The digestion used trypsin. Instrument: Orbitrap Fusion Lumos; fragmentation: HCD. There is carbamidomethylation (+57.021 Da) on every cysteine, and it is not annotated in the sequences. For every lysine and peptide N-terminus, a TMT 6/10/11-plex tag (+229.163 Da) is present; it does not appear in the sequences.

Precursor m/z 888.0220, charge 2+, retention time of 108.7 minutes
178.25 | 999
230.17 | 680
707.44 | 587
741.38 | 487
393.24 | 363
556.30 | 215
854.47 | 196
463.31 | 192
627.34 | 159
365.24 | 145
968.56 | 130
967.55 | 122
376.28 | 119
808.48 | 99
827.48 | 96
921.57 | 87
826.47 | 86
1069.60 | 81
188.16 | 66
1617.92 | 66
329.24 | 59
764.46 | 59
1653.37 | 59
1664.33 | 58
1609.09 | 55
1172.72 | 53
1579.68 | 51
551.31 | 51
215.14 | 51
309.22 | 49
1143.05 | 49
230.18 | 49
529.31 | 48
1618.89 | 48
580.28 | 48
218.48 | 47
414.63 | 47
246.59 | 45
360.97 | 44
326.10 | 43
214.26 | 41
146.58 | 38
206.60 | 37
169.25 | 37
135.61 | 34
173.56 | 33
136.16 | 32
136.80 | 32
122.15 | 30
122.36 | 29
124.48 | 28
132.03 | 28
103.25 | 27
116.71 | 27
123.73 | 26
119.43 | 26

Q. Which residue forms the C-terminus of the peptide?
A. The residue is lysine (K).

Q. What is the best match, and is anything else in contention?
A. YYANILTPFSK
Est. probability: 99%
Could also be: none

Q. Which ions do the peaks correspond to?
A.
| m/z | ion |
|---|---|
| 376.28 | y1 |
| 463.31 | y2 |
| 707.44 | y4 |
| 808.48 | y5 |
| 921.57 | y6 |
| 393.24 | b1 |
| 556.30 | b2 |
| 627.34 | b3 |
| 741.38 | b4 |
| 854.47 | b5 |
| 967.55 | b6 |
| 365.24 | a1 |
| 826.47 | a5 |
| 215.14 | int LT |
| 230.17 | intact tag |
| 968.56 | b6 isotope |

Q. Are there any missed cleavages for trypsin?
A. No, none.